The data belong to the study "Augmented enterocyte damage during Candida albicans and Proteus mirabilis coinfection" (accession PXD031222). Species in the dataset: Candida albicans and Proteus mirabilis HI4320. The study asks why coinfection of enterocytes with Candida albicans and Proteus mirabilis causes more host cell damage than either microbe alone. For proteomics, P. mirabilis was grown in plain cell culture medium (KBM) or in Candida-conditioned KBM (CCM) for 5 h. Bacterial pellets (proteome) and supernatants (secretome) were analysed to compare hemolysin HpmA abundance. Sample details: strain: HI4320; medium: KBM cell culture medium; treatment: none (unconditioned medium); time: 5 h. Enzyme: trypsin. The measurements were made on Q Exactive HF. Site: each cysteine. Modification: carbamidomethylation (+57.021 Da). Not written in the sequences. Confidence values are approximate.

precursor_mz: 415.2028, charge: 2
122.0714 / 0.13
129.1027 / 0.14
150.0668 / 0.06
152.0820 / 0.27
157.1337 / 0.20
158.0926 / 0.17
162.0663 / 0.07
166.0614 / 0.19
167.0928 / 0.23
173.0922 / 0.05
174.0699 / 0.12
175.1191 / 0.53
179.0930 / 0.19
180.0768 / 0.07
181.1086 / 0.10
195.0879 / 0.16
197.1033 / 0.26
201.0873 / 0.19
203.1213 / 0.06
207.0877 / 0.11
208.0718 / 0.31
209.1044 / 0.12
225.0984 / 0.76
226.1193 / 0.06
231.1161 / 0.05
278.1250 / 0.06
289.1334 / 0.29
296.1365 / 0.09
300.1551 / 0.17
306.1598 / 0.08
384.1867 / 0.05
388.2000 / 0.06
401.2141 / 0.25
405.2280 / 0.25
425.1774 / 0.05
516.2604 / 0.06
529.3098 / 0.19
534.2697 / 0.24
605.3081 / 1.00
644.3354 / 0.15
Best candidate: SHAEVMR (firm, 99%)
Formula: C33H56N12O11S
Explained intensity: 63%
Protein match: Glutamate dehydrogenase (gdhA, B4F018)
Species: Proteus mirabilis
Residues the ladder does not order: S1-H2
What each peak is: 158.09 (y1-17) | 173.09 (internal-AE-28) | 175.12 (y1) | 181.11 (internal-HA-28) | 197.10 (a2) | 201.09 (internal-AE) | 203.12 (internal-VM-28) | 207.09 (b2-18) | 209.10 (internal-HA) | 225.10 (b2) | 231.12 (internal-VM) | 278.13 (b3-18) | 289.13 (y2-17) | 296.14 (b3) | 300.16 (internal-AEV) | 306.16 (y2) | 388.20 (y3-17) | 405.23 (y3) | 425.18 (b4) | 516.26 (y4-18) | 534.27 (y4) | 605.31 (y5)